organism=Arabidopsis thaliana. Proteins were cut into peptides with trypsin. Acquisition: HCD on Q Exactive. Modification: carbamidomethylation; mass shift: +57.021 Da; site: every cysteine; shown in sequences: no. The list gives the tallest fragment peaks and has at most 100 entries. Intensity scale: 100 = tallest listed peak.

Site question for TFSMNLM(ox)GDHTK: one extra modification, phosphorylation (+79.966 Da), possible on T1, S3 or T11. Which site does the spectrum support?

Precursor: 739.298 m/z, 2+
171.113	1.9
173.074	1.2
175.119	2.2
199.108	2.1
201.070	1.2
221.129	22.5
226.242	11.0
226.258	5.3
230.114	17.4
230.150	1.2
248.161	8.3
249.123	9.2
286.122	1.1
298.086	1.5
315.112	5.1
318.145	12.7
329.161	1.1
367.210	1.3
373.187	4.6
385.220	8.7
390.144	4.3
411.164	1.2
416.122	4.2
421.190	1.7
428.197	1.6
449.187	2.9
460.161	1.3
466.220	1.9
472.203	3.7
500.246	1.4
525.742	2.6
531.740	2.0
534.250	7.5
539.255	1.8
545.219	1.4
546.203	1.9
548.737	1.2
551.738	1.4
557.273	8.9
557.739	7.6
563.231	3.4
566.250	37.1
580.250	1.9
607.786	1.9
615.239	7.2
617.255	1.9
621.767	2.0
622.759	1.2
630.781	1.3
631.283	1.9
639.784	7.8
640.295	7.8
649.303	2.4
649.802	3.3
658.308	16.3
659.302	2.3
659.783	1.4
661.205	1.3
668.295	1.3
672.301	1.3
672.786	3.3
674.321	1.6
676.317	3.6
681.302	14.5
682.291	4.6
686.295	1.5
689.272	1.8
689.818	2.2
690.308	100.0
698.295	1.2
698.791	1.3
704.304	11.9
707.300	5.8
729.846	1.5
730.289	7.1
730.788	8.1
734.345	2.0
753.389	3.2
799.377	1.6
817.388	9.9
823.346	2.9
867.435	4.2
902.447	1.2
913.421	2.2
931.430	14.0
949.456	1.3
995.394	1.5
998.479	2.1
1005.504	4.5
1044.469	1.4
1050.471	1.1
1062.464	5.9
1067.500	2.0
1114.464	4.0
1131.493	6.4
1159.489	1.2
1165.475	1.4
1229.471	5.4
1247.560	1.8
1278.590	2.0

The site is S3, and the peptide is written TFS(ph)MNLM(ox)GDHTK. It is S3, and not T1, that fits b2 at 249.123, y10++ at 615.239 and y10 at 1229.471. There is a fit between y6 at 704.304, y7 at 817.388 and y8 at 931.430 and S3, and none between y6 at 704.304, y7 at 817.388 and y8 at 931.430 and T11.

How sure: 99%
Peak annotations:
- p-H3PO4++, 690.308
- y10-H3PO4++, 566.250
- a2, 221.129
- y8, 931.430
- b3-H3PO4, 318.145
- y6, 704.304
- y7, 817.388
- b2, 249.123
- y5, 557.273
- y3, 385.220
- y2, 248.161
- p-NH3++, 730.788
- y11-H3PO4++, 639.784
- y10++, 615.239
- p-H2O++, 730.289
- y10-H3PO4, 1131.493
- y9, 1062.464
- p-CH4SO++, 707.300
- y10, 1229.471
- b3, 416.122
- y8-CH4SO, 867.435
- b6-H3PO4, 676.317
- b5-H3PO4, 563.231
- y7-CH4SO, 753.389
- b4-H3PO4, 449.187
- b7-H3PO4, 823.346
- y8-H2O, 913.421
- y9-CH4SO, 998.479
- y9++, 531.740
- b11-H3PO4++, 617.255
- y8++, 466.220
- y5-H2O, 539.255
- y7-H2O, 799.377
- b9-H3PO4, 995.394
- y6-H2O, 686.295
- y9-H2O, 1044.469
- y10-CH4SO, 1165.475
- y4, 500.246
- b5, 661.205
- y3-H2O, 367.210
- y2-H2O, 230.150
- int(GDHT), 411.164